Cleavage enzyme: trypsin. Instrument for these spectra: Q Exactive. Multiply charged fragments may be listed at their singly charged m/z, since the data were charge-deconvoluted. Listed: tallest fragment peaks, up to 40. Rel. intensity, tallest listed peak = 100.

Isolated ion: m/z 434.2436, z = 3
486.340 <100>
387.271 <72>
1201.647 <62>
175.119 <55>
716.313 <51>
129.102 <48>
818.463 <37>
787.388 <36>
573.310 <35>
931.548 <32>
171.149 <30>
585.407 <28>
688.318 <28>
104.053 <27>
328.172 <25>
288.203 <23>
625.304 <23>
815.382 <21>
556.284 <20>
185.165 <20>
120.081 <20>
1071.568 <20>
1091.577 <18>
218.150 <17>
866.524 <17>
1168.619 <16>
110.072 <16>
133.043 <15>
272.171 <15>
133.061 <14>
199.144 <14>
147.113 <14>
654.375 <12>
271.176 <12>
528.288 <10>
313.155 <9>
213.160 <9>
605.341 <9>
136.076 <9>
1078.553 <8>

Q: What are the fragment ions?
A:
a2	129.102
Imm-C(cam)	133.043
int VV-CO	171.149
y1	175.119
int VI-CO	185.165
int VV	199.144
int VI	213.160
y2-NH3	271.176
y2	288.203
int GRN	328.172
y3	387.271
y4	486.340
a5	528.288
b5	556.284
y5	585.407
a6	688.318
b6	716.313
a7	787.388
b7	815.382
y10	1201.647

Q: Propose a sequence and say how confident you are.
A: VGRNEC[Carbamidomethyl]VVVIR (very high, 99%)